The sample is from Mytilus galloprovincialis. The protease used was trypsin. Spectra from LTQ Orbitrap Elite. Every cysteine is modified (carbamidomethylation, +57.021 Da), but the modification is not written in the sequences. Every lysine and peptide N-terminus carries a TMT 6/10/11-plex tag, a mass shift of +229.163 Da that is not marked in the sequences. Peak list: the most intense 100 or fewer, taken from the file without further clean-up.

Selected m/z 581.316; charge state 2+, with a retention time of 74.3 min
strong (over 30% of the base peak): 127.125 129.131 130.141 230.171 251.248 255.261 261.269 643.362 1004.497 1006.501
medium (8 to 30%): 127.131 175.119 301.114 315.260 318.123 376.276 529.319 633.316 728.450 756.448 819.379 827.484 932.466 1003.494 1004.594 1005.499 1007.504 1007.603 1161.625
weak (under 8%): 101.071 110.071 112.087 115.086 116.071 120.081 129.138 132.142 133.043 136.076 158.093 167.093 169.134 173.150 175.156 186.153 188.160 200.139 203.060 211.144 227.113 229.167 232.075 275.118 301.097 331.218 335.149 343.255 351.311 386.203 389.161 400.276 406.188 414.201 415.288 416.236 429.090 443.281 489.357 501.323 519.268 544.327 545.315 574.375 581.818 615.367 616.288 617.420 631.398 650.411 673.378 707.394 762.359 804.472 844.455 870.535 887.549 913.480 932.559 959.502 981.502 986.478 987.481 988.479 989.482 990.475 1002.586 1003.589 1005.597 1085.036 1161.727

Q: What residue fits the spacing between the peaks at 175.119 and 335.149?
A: It works out to 160.030, which fits cysteine (C) with carbamidomethylation (residue mass 160.031).

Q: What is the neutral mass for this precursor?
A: The m/z less the proton mass (1.00728), all multiplied by 2, is 1160.617 Da.

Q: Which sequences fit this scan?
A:
* LGENIACR: 99%

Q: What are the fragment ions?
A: 175.119 = y1, 335.149 = y2, 406.188 = y3, 519.268 = y4, 633.316 = y5, 762.359 = y6, 819.379 = y7, 343.255 = b1, 400.276 = b2, 529.319 = b3, 643.362 = b4, 756.448 = b5, 827.484 = b6, 158.093 = y1-NH3, 318.123 = y2-NH3, 389.161 = y3-NH3, 616.288 = y5-NH3, 315.260 = a1, 501.323 = a3, 615.367 = a4, 728.450 = a5, 1161.625 = precursor, 301.114 = internal GEN, 414.201 = internal GENI, 112.087 = R-NH3 immonium, 133.043 = C(cam) immonium, 230.171 = whole tag, 127.125 = reporter, 127.131 = reporter, 129.131 = reporter, 129.138 = reporter, 130.141 = reporter

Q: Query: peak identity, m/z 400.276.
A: The m/z 400.276 peak is b2, meaning the first 2 residues (LG), charge 1+.

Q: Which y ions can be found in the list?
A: y1, y2, y3, y4, y5, y6 and y7.

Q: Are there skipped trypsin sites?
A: None present.